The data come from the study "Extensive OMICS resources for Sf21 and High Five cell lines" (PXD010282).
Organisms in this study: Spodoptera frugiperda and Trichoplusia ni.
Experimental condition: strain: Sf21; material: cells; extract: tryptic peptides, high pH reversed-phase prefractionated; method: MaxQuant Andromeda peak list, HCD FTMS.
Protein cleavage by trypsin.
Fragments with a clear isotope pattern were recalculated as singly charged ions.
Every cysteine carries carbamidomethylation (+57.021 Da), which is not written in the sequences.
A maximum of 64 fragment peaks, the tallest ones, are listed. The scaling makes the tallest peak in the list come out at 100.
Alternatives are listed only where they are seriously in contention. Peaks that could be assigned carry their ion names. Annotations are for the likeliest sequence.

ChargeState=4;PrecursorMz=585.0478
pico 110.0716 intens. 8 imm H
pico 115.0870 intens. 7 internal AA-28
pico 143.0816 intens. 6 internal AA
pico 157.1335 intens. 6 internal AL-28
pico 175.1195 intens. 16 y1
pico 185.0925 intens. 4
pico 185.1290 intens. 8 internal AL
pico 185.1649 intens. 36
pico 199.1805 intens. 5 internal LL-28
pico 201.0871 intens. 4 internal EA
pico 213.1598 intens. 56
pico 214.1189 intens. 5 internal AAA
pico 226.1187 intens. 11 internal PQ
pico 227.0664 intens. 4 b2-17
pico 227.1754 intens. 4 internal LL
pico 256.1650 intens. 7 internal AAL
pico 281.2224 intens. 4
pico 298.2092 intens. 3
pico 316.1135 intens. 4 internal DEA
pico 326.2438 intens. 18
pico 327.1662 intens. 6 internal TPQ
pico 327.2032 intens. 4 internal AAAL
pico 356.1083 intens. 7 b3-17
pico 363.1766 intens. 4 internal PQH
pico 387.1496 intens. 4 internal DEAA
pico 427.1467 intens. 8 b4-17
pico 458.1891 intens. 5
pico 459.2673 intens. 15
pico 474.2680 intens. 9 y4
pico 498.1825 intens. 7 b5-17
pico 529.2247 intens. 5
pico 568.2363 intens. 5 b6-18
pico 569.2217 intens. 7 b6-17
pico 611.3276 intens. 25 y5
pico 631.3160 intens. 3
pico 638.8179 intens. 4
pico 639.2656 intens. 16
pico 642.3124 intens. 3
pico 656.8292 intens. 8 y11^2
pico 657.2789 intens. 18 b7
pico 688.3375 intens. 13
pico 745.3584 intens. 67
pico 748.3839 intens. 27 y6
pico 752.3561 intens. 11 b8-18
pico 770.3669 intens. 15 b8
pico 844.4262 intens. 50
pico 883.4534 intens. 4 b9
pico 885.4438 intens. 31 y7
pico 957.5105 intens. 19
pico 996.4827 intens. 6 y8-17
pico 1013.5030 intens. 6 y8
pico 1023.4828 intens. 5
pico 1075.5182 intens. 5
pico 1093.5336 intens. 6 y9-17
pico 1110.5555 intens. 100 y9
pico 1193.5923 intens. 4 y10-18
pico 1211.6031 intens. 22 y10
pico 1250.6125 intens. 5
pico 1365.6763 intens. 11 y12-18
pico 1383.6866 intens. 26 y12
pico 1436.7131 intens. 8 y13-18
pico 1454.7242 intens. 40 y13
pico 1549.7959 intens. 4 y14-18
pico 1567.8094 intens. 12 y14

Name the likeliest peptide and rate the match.
* QDEAAAALLAATTPQHHHVAER: 99%

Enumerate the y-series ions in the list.
y1, y4, y5, y6, y7, y8, y9, y10, y11, y12, y13 and y14.

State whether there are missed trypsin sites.
None were missed.